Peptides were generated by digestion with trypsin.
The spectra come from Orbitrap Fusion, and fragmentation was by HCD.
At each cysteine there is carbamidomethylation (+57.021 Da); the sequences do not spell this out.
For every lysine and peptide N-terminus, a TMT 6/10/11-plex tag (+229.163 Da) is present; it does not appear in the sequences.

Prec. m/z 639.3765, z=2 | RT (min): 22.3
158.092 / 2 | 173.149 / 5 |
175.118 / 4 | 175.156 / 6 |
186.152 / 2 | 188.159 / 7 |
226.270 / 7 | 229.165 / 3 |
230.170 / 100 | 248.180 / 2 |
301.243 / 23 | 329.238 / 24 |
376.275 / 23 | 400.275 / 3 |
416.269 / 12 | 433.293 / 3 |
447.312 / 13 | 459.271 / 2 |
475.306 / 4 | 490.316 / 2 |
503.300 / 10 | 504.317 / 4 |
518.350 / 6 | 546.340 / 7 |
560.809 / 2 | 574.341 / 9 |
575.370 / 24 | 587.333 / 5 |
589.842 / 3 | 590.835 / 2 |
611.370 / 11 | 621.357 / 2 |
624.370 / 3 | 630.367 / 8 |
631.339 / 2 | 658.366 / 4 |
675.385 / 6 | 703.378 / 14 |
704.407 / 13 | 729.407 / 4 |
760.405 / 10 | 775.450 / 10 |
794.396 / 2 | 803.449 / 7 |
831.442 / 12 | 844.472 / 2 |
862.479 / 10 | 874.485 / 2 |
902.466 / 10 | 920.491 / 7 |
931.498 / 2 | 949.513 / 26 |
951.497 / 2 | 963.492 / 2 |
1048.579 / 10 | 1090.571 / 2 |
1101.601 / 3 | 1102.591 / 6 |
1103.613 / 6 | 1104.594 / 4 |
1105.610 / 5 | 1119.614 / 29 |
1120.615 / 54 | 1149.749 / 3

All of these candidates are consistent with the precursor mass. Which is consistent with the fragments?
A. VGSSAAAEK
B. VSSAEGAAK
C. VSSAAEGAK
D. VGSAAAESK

Best fit: B

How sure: very strong, 99%
Ion assignments: {"intact tag": 230.170, "a1": 301.243, "b1": 329.238, "y1": 376.275, "b2": 416.269, "y2": 447.312, "a3": 475.306, "b3": 503.300, "y3": 518.350, "a4": 546.340, "b4": 574.341, "y4": 575.370, "precursor-H2O 2+": 630.367, "a5": 675.385, "b5": 703.378, "y5": 704.407, "b6": 760.405, "y6": 775.450, "a7": 803.449, "b7": 831.442, "y7-H2O": 844.472, "y7": 862.479, "a8": 874.485, "b8": 902.466, "y8-H2O": 931.498, "y8": 949.513}